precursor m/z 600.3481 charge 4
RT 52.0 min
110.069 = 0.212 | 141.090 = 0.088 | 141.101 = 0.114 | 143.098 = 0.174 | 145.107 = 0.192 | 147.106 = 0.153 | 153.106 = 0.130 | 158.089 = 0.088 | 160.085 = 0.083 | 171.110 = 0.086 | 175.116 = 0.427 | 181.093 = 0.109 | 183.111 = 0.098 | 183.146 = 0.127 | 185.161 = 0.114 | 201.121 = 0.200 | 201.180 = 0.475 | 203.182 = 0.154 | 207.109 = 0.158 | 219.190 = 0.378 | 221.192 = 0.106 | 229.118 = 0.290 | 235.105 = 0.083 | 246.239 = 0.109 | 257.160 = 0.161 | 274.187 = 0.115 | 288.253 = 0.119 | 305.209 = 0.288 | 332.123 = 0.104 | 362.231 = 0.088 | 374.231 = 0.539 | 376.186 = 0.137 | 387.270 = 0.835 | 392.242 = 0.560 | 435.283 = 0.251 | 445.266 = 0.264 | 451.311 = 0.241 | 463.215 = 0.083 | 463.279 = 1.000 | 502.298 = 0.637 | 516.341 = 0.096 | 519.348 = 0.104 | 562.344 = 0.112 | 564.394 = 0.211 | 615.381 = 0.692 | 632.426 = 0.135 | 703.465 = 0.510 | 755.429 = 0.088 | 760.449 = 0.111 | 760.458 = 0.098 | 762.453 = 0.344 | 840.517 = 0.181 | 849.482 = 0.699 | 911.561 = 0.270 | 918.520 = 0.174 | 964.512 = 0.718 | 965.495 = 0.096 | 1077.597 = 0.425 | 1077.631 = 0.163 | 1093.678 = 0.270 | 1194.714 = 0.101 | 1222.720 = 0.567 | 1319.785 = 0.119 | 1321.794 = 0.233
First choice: [iTRAQ8plex]-SAPTK[iTRAQ8plex]EVLDSFLDLVR (0.99)
PTMs: an iTRAQ 8-plex tag on the N-terminus and an iTRAQ 8-plex tag on K5; Chemical formula: C94[13C]14H180N26[15N]2O32; Calculated monoisotopic mass: 2397.3729 Da; Precursor mass error: -4.0 ppm; Matched intensity: 59%; Cleavages seen: 13 of 15; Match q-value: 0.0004; Species: Mus musculus
Fragment assignments: y(1)-NH3 158.09 | y(1) 175.12 | EV-CO internal 201.12 | EV internal 229.12 | SF internal 235.11 | y(2)-NH3 257.16 | y(2) 274.19 | cleaved tag 305.21 | FLD internal 376.19 | y(3) 387.27 | b(1) 392.24 | a(2) 435.28 | b(2)-H2O 445.27 | LDSF internal 463.22 | b(2) 463.28 | y(4) 502.30 | y(5) 615.38 | PTK[iTRAQ8plex]E internal 760.45 | y(6) 762.45 | y(7) 849.48 | y(8) 964.51 | y(9) 1077.60 | b(5) 1093.68 | b(6) 1222.72 | b(7) 1321.79

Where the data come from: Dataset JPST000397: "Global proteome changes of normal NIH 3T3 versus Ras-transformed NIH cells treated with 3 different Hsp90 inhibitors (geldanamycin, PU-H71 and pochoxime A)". Derived from Mus musculus. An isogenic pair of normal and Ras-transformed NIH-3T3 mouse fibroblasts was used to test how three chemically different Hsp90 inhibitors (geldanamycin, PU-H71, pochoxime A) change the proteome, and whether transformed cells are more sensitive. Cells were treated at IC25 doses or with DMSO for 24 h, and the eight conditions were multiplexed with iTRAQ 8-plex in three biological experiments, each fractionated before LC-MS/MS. Recorded for this sample: material: cultured fibroblast cells; time: 24 h treatment; medium: DMEM with 10% fetal bovine serum; mixed in run: normal NIH-3T3 and Ras-transformed NIH-3T3 cells treated with vehicle (DMSO), geldanamycin, PU-H71 or pochoxime A. Protease used: trypsin. Acquired on TripleTOF 5600.